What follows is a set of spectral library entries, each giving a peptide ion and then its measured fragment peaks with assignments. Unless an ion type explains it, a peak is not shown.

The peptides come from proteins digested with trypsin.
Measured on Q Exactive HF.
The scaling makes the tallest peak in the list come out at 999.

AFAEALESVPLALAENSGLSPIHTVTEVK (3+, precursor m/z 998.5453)
211.14 272 PL internal
219.11 658 b2
243.13 151 LE internal
246.18 149 y2
272.12 477 AEA internal
282.18 496 PLA internal
290.15 487 b3
314.17 138 EAL internal
348.16 159 FAE internal
385.21 162 AEAL internal
391.20 118 a4
395.27 222 PLAL internal
401.19 121 b4-H2O
419.19 312 b4
462.24 154 a5
466.30 173 PLALA internal
476.27 219 y4
490.23 349 b5
575.33 176 y5
595.35 133 PLALAE internal
603.32 150 b6
676.39 151 y6
732.36 108 b7
813.45 235 y7
841.44 110 y16^2
897.99 110 y17^2
933.51 144 y18^2
1023.59 366 y9
1029.57 194 y20-H2O^2
1038.57 999 y20^2
1088.11 130 y21^2
1110.62 366 y10
1131.63 104 y22^2
1132.13 196 y22^2 M+1
1196.14 115 y23^2
1223.70 119 y11
1252.68 99 y24^2
1280.73 297 y12
1367.76 226 y13
1464.78 103 y14-NH3
1481.80 241 y14
1610.85 291 y15
1681.88 507 y16
1794.96 236 y17
1865.99 145 y18
2076.16 273 y20
Confidence: 0.99

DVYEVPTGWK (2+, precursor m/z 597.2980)
84.05 107 E-H2O immonium
84.08 117 K-NH3 immonium
88.04 55 a1
102.06 87 E immonium
129.10 195 y1-H2O
130.09 77 y1-NH3
131.08 30 TG-CO internal
136.08 776 Y immonium
147.11 162 y1
159.08 29 TG internal
159.09 61 W immonium
169.13 35 VP-CO internal
171.11 77 PT-CO internal
187.11 999 a2
197.13 46 VP internal
199.11 49 PT internal
215.10 207 b2
256.13 56 PTG internal
265.12 140 YE-CO internal
293.11 357 YE internal
333.19 54 y2
378.17 52 b3
390.21 111 y3
392.18 33 VYE internal
442.21 52 PTGW internal
491.26 44 y4
588.32 517 y5
687.38 174 y6
798.42 35 y7-H2O
816.43 135 y7
979.49 170 y8
Confidence: 0.99

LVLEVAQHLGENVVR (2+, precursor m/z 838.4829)
171.11 55 VA internal
175.12 363 y1
185.17 680 a2
200.10 70 AQ internal
201.12 51 EV-CO internal
213.16 999 b2
215.14 72 LE-CO internal
229.12 48 EV internal
243.13 451 LE internal
244.09 50 EN internal
274.19 98 y2
299.17 60 VAQ internal
313.19 74 NVV internal
326.24 321 b3
342.20 408 VLE internal
413.24 91 LEVA internal
427.29 142 a4
441.27 113 VLEV internal
455.29 489 b4
462.26 157 y8^2
487.30 176 y4
517.28 69 y9-H2O^2
517.77 94 y9-NH3^2
554.36 121 b5
561.81 125 y10^2
611.34 210 y11^2
616.34 74 y5
625.39 93 b6
666.86 54 y12-H2O^2
667.36 54 y12-H2O^2 M+1
673.36 753 y6
675.86 166 y12^2
723.89 74 y13-NH3^2
732.40 482 y13^2
781.94 65 y14^2
782.44 92 y14^2 M+1
786.45 553 y7
829.97 95 precursor-NH3^2
862.52 64 a8
890.51 117 b8
923.51 854 y8
1003.59 101 b9
1034.54 130 y9-NH3
1051.57 497 y9
1105.59 78 y10-NH3
1122.60 922 y10
1221.67 385 y11
1350.72 291 y12
1463.80 199 y13
Confidence: 0.99

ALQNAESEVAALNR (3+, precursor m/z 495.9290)
112.09 35 R-NH3 immonium
115.09 82 AA-CO internal
143.08 63 AA internal
143.12 176 VA-CO internal
157.13 306 a2
158.09 63 y1-NH3
171.11 96 VA internal
175.12 232 y1
185.13 136 b2
186.09 61 NA internal
189.09 34 ES-CO internal
199.07 104 ES-H2O internal
201.09 50 AE internal
217.08 112 ES internal
228.13 39 LN internal
242.15 52 LQ internal
243.11 62 QN internal
272.14 134 y2-NH3
289.16 148 y2
297.12 65 NAE-H2O internal
313.19 59 b3
314.15 50 QNA internal
315.13 40 NAE internal
385.22 52 y3-NH3
402.25 379 y3
427.23 60 b4
443.19 40 QNAE internal
456.26 29 y4-NH3
473.28 614 y4
481.24 47 b5-NH3
498.27 96 b5
527.30 44 y5-NH3
544.32 999 y5
610.28 37 b6-NH3
627.31 48 b6
643.39 242 y6
696.34 53 b7-H2O
714.34 27 b7
772.44 39 y7
825.37 37 b8-H2O
826.37 36 b8-NH3
843.38 43 b8
859.47 71 y8
Confidence: 0.99